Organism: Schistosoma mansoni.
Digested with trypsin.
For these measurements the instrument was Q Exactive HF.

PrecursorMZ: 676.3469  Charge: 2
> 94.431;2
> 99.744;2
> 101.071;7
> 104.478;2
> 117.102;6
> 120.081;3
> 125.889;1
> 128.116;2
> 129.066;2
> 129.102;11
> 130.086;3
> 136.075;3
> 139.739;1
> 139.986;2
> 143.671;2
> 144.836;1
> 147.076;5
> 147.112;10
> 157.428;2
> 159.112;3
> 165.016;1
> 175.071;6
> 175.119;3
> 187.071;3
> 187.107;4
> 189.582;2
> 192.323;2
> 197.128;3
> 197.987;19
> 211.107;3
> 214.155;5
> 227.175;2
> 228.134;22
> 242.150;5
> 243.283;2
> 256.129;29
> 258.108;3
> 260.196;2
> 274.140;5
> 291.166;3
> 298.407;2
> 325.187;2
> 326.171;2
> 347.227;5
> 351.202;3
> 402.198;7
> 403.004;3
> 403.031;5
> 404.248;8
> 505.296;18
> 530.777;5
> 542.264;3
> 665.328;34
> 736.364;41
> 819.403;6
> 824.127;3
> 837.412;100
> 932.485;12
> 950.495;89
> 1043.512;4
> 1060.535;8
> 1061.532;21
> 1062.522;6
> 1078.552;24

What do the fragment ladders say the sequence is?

The 2+ precursor at m/z 676.3469 corresponds to a neutral mass of 1350.679 Da.

For the y series, read from the C-terminus and start from water plus a proton (19.018):
y1 147.112: +128.094 = K
y2 260.196: +113.084 = L/I
y3 347.227: +87.031 = S
y4 404.248: +57.021 = G
y5 505.296: +101.048 = T
y6 665.328: +160.032 = C(+57.02)
y7 736.364: +71.036 = A
y8 837.412: +101.048 = T
y9 950.495: +113.083 = L/I
y10 1078.552: +128.057 = Q
Gap from the last y ion to MH+: 273.13 = a gap that may be C(+57.02) + L/I (this step gives no order)

b series read N-terminus first; origin at a proton (1.007):
b2 175.071: +174.064 = tentatively S + S
b3 274.140: +99.069 = V
b4 402.198: +128.058 = Q

So far the sequence reads <174.064>VQLTAC[Carbamidomethyl]TGSLK, with masses in place of the unread parts. Any L could be I.

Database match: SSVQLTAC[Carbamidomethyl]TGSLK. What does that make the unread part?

Gap 174.064 -> SS (174.064)
Its calculated mass is 1350.681 Da, and the precursor gives 1350.679.

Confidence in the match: very strong
Peak identities: 101.071 (imm Q), 129.102 (y1-H2O+), 130.086 (y1-NH3+), 147.076 (a2+), 147.112 (y1+), 159.112 (int SV-CO), 175.071 (b2+), 187.107 (int SV), 214.155 (int QL-CO), 228.134 (int VQ), 242.150 (int QL), 256.129 (b3-H2O+), 260.196 (y2+), 274.140 (b3+), 347.227 (y3+), 402.198 (b4+), 404.248 (y4+), 505.296 (y5+), 530.777 (y10-H2O++), 665.328 (y6+), 736.364 (y7+), 819.403 (y8-H2O+), 837.412 (y8+), 932.485 (y9-H2O+), 950.495 (y9+), 1060.535 (y10-H2O+), 1061.532 (y10-NH3+), 1078.552 (y10+)